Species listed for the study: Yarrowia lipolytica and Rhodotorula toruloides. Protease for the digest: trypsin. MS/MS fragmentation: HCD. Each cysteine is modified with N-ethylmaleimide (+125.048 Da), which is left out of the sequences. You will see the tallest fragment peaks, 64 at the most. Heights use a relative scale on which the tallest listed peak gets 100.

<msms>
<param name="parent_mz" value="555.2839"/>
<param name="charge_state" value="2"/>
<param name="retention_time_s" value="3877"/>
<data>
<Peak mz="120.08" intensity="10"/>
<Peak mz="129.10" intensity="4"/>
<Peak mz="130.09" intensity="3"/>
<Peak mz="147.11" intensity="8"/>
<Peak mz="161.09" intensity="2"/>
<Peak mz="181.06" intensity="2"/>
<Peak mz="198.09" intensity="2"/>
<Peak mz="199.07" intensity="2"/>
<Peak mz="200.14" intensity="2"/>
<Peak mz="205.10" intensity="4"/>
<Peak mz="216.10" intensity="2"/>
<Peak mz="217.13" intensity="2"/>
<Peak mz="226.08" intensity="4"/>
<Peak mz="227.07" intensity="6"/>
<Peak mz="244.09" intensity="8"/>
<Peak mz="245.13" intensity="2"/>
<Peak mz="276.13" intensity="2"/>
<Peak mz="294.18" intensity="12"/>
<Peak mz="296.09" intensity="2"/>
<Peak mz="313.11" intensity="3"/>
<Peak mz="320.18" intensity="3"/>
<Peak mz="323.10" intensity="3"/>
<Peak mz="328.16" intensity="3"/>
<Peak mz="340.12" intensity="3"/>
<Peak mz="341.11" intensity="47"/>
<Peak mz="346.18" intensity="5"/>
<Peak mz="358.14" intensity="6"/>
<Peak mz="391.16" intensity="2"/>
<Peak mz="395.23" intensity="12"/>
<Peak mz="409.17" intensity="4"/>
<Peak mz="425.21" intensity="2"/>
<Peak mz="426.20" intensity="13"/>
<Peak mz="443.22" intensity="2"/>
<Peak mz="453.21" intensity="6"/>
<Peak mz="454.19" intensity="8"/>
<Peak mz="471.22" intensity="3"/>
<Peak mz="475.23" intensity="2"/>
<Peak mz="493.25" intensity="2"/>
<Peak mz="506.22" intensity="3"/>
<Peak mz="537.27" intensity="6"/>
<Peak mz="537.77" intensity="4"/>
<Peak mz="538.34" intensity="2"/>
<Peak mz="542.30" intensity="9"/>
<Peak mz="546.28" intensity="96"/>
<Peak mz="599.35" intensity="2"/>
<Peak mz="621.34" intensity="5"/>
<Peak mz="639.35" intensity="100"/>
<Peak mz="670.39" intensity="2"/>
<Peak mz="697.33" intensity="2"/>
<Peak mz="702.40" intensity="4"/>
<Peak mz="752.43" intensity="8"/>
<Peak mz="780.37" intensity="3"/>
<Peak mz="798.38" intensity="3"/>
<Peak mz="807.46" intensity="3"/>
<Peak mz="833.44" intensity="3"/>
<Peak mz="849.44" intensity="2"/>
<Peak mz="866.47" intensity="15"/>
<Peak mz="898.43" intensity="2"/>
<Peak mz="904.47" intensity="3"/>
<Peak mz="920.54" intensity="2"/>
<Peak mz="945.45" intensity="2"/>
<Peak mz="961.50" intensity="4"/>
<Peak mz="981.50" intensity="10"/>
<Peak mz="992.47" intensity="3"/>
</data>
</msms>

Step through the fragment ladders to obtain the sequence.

The precursor at m/z 555.2839 with charge 2+ has a neutral mass of 1108.553 Da.

y series, C-terminal residue first, counted from water plus a proton (19.018):
y1 147.11: +128.09 = K
y2 294.18: +147.07 = F
y3 395.23: +101.05 = T
y4 542.30: +147.07 = F
y5 639.35: +97.05 = P
y6 752.43: +113.08 = L/I
y7 866.47: +114.04 = N
y8 981.50: +115.03 = D
The whole peptide (MH+) lies 128.06 above the last y ion, matching Q

The b series goes from the N-terminus, and its starting value is a proton (1.007):
b2 244.09: +243.08 = a gap that could be D + Q, or E + N, or G + W
b3 358.14: +114.05 = N
b4 471.22: +113.08 = L/I

Match = QDNLPFTFK, mass (calc.) = 1108.555 Da. The ladders do not distinguish L from I.

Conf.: 99%
Assigned peaks: 147.11 y1, 294.18 y2, 395.23 y3, 542.30 y4, 639.35 y5, 320.18 y5^2, 752.43 y6, 866.47 y7, 981.50 y8, 244.09 b2, 358.14 b3, 471.22 b4, 129.10 y1-18, 130.09 y1-17, 621.34 y5-18, 849.44 y7-17, 226.08 b2-18, 227.07 b2-17, 340.12 b3-18, 341.11 b3-17, 453.21 b4-18, 454.19 b4-17, 697.33 b6-18, 798.38 b7-18, 945.45 b8-18, 216.10 a2, 443.22 a4, 546.28 parent-18^2, 217.13 internal PF-28, 245.13 internal PF, 328.16 internal PFT-18, 346.18 internal PFT, 493.25 internal PFTF, 120.08 imm(F)